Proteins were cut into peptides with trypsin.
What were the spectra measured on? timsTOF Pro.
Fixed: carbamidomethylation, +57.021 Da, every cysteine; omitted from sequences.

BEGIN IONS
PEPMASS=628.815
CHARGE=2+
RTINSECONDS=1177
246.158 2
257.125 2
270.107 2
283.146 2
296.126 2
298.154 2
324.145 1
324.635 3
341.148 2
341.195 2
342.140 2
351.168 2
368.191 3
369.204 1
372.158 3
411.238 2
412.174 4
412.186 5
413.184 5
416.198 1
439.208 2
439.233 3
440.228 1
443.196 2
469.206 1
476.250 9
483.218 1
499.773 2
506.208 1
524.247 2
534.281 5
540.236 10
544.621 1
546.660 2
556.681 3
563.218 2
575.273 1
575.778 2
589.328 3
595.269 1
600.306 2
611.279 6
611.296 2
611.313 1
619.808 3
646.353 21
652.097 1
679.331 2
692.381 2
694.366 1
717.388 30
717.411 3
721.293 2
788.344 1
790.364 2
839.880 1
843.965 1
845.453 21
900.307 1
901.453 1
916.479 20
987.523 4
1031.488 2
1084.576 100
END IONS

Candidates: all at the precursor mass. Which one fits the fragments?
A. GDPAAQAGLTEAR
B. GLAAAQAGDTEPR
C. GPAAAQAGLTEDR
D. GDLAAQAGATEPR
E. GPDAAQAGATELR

A.

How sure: near certain, 99%
Matched peaks: 246.158 = y2 | 257.125 = int. QAG | 270.107 = b3 | 341.148 = b4 | 368.191 = int. PAAQ | 412.186 = b5 | 439.233 = int. PAAQA | 476.250 = y4 | 534.281 = y11-NH3(2+) | 540.236 = b6 | 589.328 = y5 | 600.306 = y12(2+) | 611.279 = b7 | 619.808 = prec-H2O(2+) | 646.353 = y6 | 717.388 = y7 | 845.453 = y8 | 916.479 = y9 | 987.523 = y10 | 1084.576 = y11